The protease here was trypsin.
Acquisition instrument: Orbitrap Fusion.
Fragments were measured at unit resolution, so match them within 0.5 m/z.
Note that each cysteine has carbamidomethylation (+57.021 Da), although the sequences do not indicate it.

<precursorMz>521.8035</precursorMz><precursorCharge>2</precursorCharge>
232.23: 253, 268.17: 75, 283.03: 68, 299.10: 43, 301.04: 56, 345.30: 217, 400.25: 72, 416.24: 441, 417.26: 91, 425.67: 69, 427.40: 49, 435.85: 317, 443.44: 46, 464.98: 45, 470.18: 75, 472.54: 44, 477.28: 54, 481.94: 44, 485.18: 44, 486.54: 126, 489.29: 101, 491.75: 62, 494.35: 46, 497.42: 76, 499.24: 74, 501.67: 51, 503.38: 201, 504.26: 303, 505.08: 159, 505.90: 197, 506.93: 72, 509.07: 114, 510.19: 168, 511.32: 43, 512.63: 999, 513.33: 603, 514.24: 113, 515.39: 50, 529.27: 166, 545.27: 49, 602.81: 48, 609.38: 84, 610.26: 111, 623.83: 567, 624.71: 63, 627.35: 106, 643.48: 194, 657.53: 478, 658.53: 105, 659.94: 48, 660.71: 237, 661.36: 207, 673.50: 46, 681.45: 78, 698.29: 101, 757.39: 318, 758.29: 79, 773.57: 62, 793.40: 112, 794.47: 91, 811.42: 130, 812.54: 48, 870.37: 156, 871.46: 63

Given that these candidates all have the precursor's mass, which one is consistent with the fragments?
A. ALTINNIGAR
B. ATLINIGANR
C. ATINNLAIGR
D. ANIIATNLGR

C, peptide ATINNLAIGR.

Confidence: very high, 99%
Ion assignments:
- 232.23: y2+
- 268.17: b3-H2O+
- 345.30: y3+
- 400.25: b4+
- 416.24: y4+
- 417.26: y4+ 13C
- 435.85: y8++
- 486.54: y9++
- 512.63: parent-H2O++
- 529.27: y5+
- 609.38: b6-H2O+
- 610.26: b6-NH3+
- 627.35: b6+
- 643.48: y6+
- 681.45: b7-NH3+
- 698.29: b7+
- 757.39: y7+
- 758.29: y7+ 13C
- 793.40: b8-H2O+
- 811.42: b8+
- 812.54: b8+ 13C
- 870.37: y8+
- 871.46: y8+ 13C